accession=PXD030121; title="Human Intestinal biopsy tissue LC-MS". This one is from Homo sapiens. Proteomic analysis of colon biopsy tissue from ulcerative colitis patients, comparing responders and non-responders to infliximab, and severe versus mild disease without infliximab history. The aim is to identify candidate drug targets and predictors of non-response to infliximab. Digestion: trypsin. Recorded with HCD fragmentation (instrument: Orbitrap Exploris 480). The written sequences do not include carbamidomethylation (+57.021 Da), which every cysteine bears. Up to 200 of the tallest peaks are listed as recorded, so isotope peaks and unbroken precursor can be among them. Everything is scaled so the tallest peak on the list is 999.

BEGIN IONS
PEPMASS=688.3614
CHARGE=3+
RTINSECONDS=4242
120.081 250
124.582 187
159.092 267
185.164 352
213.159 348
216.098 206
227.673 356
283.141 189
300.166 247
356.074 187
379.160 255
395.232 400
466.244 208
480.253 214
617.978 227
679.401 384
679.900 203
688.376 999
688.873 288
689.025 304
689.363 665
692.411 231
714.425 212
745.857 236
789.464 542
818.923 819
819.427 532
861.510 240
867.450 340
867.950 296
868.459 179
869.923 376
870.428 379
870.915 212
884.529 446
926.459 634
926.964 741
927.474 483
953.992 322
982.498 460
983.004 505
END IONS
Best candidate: VGGGGVGGGLLENANPLIYQR with a sodium ion in place of a proton (+21.982 Da) (unlocalised) [weak, 40%]
Annotation:
y3 +YQR 466.244
y5 +LI 692.411
y6 +P 789.464
y6++ 395.232
y15++ 818.923
y19++ 953.992
y20++ +G 982.498
int ANP 283.141
int LE[Cation:Na]N 379.160
y15++ iso1 819.427
y20++ iso1 983.004